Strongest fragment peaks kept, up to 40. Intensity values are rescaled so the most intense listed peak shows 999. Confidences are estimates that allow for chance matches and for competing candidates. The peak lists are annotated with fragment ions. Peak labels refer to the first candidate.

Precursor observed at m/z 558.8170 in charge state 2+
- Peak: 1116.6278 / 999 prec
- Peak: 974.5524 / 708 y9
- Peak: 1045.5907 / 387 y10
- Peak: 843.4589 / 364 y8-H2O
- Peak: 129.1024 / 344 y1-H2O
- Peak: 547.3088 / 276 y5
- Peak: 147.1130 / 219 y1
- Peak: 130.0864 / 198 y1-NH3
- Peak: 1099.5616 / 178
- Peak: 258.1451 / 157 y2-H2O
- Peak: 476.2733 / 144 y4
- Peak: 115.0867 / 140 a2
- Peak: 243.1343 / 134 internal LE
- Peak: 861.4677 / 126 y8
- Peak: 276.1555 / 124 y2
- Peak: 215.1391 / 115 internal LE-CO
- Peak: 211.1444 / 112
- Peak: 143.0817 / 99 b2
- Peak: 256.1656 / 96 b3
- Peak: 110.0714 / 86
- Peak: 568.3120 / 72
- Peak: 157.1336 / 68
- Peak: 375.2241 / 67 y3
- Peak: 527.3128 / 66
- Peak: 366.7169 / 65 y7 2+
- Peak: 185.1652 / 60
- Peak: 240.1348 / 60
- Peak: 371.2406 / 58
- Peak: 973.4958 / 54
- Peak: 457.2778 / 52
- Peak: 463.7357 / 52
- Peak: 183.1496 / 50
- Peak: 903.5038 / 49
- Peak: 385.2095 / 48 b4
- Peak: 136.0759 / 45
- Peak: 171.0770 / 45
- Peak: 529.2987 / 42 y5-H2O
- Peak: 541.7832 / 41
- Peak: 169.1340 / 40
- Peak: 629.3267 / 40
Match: AALEGKATVEK
Conf.: very strong
Mods: none
Calculated mass: 1115.6186 Da
Error: +0.7 ppm
Matched intensity: 80%
Protein: Numb-like protein (NUMBL, Q9Y6R0)
Position in protein: 582-592
Organism: Homo sapiens
Measured neutral mass: 1115.619 Da
Order not fixed by the main ion series: G5-K6

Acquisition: The origin of the sample is Homo sapiens. Sample details: material: primary tumor tissue (colon); clinical group: colorectal adenocarcinoma; extract: HLA class I peptides (W6/32 immunoprecipitation). No protease step here; the peptides were measured undigested. Spectrometer: Orbitrap Ascend.